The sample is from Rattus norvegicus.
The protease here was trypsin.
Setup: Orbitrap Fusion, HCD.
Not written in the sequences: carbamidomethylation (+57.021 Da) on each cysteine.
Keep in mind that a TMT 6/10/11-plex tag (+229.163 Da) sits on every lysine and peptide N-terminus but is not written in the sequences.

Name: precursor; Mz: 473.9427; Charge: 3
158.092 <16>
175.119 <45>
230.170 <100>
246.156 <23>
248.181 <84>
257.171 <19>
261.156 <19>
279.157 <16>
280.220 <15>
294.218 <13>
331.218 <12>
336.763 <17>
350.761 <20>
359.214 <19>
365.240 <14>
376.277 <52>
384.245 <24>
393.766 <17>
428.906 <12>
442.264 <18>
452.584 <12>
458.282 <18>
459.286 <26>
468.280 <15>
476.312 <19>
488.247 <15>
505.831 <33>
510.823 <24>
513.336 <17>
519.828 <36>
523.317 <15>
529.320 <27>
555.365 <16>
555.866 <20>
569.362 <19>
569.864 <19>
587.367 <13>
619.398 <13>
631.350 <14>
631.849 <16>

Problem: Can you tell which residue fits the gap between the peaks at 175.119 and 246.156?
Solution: The interval measures 71.037 and matches alanine (A), residue mass 71.037.

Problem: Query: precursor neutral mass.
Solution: Computed: 1418.806 Da. Method: (m/z − 1.00728) × 3.

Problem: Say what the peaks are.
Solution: 175.12 = y1; 246.16 = y2; 294.22 = b1++; 393.77 = b3++; 459.29 = b4++; 523.32 = b5++; 158.09 = y1-NH3; 230.17 = intact tag

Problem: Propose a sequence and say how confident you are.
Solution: KQAMQEAR
P(correct): 99%

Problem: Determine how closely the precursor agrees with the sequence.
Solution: With a calculated m/z of 473.9429, the error comes to -0.5 ppm.

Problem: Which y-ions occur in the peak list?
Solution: y1 and y2.

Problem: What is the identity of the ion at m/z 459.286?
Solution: For m/z 459.286, the assignment is b4++: the first 4 residues (KQAM), charge 2+.